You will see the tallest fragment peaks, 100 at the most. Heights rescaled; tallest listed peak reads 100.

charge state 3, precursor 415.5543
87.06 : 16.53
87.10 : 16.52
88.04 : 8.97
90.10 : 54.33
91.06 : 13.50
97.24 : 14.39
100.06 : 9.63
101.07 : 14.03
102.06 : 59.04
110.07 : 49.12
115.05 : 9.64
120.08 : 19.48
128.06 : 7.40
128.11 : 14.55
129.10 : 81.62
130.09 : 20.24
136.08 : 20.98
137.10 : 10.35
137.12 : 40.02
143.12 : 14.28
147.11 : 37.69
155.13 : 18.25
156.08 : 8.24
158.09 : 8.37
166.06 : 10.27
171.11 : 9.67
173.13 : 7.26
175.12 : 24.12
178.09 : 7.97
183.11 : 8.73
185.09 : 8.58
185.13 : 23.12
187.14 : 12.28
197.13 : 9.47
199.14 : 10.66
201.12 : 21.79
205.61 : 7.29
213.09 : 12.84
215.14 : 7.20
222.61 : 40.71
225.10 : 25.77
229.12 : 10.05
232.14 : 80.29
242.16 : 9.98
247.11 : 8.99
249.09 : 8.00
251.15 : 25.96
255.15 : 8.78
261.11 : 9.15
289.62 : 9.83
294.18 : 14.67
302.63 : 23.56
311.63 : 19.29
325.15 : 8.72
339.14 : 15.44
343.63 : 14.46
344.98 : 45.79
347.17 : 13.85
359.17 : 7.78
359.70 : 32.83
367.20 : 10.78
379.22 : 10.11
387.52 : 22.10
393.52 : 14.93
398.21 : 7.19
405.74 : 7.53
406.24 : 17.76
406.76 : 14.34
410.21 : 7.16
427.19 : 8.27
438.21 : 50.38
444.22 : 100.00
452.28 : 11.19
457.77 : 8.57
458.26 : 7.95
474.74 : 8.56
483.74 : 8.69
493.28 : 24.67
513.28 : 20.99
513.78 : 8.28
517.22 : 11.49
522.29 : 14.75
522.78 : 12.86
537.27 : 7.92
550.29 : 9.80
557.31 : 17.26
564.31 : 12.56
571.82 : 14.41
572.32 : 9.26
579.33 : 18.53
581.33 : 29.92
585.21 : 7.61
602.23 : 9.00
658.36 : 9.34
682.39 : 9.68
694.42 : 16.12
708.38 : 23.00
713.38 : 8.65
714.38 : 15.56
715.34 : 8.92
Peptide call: SHNVVESLHSK[Label:13C(6)15N(2)]
Reliability: high
Also possible: none
Formula: C46[13C]6H85N15[15N]2O18; Bond coverage: 8 of 10; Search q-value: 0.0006; Order taken from the database: S1-H2, S7-L8
Labelled peaks:
102.06  imm. E
438.21  b(4)
110.07  imm. H
137.12  y(1)-H2O
225.10  b(2)
708.38  y(6)
579.33  y(5)
155.13  y(1)
87.06  imm. N
339.14  b(3)
379.22  y(3)
242.16  y(2)
325.15  b(6)-NH3++
537.27  b(5)
410.21  a(4)

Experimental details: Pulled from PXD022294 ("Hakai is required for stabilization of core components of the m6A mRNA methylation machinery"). Species: Drosophila melanogaster. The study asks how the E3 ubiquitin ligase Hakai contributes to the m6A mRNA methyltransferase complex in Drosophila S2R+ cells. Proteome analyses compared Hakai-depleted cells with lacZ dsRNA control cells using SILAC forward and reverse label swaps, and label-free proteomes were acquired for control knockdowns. Experimental condition: strain: S2R+; material: cells; silac mix: Hakai knockdown (heavy) vs lacZ control knockdown (light), forward. Digestion protease: trypsin. The fragmentation method was HCD, and the measurements were made on Q Exactive Plus.